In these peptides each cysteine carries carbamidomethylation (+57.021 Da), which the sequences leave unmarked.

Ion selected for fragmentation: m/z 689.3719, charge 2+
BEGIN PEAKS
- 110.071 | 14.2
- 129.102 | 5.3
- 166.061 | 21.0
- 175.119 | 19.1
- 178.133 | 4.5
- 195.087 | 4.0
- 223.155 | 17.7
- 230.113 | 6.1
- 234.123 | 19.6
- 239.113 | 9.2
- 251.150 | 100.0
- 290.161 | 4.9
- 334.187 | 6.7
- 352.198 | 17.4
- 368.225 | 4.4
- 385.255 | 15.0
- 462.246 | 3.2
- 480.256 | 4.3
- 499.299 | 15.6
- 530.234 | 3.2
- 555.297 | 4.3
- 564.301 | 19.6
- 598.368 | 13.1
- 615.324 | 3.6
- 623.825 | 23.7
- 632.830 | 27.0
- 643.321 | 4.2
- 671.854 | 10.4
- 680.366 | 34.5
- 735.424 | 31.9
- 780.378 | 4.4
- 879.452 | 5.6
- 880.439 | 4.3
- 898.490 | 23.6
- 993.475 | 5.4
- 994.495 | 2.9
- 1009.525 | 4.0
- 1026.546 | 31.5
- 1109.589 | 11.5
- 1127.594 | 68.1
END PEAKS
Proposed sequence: LHTQYHVNPLR (99%)
Modifications: none; Chemical formula: C62H96N20O16; Monoisotopic mass: 1376.7313 Da; Error: -1.5 ppm; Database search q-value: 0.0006; Taxon: Homo sapiens; Neutral mass: 1376.729 Da; Stretches of unproven order: P9-L10
Fragment ions:
* 175.12 = y1
* 385.26 = y3
* 499.30 = y4
* 598.37 = y5
* 735.42 = y6
* 898.49 = y7
* 1026.55 = y8
* 1127.59 = y9
* 564.30 = y9^2
* 632.83 = y10^2
* 251.15 = b2
* 352.20 = b3
* 480.26 = b4
* 643.32 = b5
* 780.38 = b6
* 879.45 = b7
* 368.23 = y3-NH3
* 1009.53 = y8-NH3
* 1109.59 = y9-H2O
* 555.30 = y9-H2O^2
* 623.83 = y10-H2O^2
* 334.19 = b3-H2O
* 462.25 = b4-H2O
* 223.16 = a2
* 615.32 = a5
* 680.37 = precursor-H2O^2
* 230.11 = int(TQ)
* 239.11 = int(HT)
* 530.23 = int(HTQY)
* 110.07 = H immonium

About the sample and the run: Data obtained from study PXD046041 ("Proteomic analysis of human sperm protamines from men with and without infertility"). The analysed material came from Homo sapiens. The protein sample was treated with trypsin for digestion. MS used: Orbitrap Fusion Lumos.